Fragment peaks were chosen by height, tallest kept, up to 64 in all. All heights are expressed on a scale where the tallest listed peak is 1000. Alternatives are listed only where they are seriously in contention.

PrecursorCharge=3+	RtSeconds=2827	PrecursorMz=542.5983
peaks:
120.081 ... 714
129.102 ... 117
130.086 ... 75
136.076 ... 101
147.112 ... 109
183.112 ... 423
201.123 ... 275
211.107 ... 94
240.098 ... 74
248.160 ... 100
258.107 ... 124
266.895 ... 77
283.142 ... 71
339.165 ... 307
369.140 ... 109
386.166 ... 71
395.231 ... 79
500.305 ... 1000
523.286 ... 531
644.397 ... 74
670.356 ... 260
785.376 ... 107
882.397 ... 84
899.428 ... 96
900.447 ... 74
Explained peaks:
- y1, 147.112
- y2, 248.160
- y3, 395.231
- y5, 523.286
- y6, 670.356
- y7, 785.376
- y8, 899.428
- y1-H2O, 129.102
- y1-NH3, 130.086
- y8-NH3, 882.397
- b2-H2O, 211.107
- b3-H2O, 339.165
- a2, 201.123
- QE-H2O internal, 240.098
- QE internal, 258.107
- QEQ internal, 386.166
- immonium F, 120.081
Suggested sequence: EVQEQINDFGAFTK (98%)
Elemental formula: C72H108N18O25
Calculated monoisotopic mass: 1624.7733 Da
Mass error: -0.1 ppm
Intensity explained: 62%
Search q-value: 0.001
Source protein: Nucleolar protein 56 (NOP56, Q12460)
Protein positions: 33-46
Protein's organism: Saccharomyces cerevisiae

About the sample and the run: Organism of origin: Saccharomyces cerevisiae. The protein sample was treated with trypsin for digestion. Spectra from Q Exactive, fragmentation method HCD.